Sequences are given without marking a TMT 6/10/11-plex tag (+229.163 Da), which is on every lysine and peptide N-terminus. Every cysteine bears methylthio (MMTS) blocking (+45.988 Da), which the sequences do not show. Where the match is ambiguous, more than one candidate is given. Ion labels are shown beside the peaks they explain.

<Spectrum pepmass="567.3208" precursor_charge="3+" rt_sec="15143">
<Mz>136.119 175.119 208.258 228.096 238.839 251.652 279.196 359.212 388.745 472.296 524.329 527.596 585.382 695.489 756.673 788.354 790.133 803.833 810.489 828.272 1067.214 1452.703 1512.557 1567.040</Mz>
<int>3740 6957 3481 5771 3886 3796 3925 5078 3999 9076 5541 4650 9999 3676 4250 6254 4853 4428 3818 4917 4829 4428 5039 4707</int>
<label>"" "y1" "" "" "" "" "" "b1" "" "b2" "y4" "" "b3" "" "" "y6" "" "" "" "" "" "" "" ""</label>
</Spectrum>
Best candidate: ELILTLCDLVHR (99%)
Modified residues: only the fixed ones
Precursor mass error: +2.5 ppm
Backbone bonds with an ion: 6 of 11
Protein: Enoyl-[acyl-carrier-protein] reductase, mitochondrial (MECR, G1T3S4)
Residues: 339-350
Species: Oryctolagus cuniculus
Neutral mass: 1698.941 Da

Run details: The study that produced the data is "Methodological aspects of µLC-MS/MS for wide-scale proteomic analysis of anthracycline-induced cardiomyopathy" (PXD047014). Source species: Oryctolagus cuniculus. The sample: strain: New Zealand White; material: left ventricular myocardium; tmt channels: daunorubicin-treated and saline control, 3 animals each. Cleavage enzyme: trypsin. Fragmentation: HCD; instrument: Q Exactive.